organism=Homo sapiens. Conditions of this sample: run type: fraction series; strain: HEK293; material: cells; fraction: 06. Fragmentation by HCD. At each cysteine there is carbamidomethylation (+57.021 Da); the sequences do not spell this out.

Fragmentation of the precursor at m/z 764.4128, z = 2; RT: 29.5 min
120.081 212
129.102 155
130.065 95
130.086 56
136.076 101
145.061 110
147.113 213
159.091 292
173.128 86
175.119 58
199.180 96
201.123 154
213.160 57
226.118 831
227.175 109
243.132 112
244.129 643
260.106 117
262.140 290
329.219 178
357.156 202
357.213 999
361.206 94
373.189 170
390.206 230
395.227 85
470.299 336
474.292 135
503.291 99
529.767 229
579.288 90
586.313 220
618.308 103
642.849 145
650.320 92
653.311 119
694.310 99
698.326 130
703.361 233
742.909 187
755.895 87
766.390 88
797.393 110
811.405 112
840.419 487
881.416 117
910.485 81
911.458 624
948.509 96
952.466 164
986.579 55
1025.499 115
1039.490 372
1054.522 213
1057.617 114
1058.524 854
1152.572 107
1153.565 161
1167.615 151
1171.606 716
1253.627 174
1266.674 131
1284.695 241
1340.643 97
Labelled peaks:
120.081,F immonium
129.102,y1-H2O
130.086,y1-NH3
145.061,b1
147.113,y1
199.180,int(IL-CO)
213.160,int(VI)
226.118,b2-H2O
227.175,int(IL)
244.129,b2
262.140,y2
329.219,a3
357.213,b3
361.206,y3
470.299,b4
474.292,y4
529.767,y9++
586.313,y10++
642.849,y11++
703.361,y6
755.895,prec-NH3++
840.419,y7
911.458,y8
1054.522,b9
1058.524,y9
1167.615,b10
1171.606,y10
1266.674,b11
1284.695,y11
Likeliest peptide: [Carbamyl]-TVILFAHNDLVDK (prob. 0.99)
Chemical formula: C69H110N18O21 | Precursor mass error: +1.1 ppm | Matched intensity: 66% | Bonds covered: 11 of 12 | Protein's organism: Homo sapiens | Precursor neutral mass: 1526.811 Da | Residues the ladder does not order: N8-D9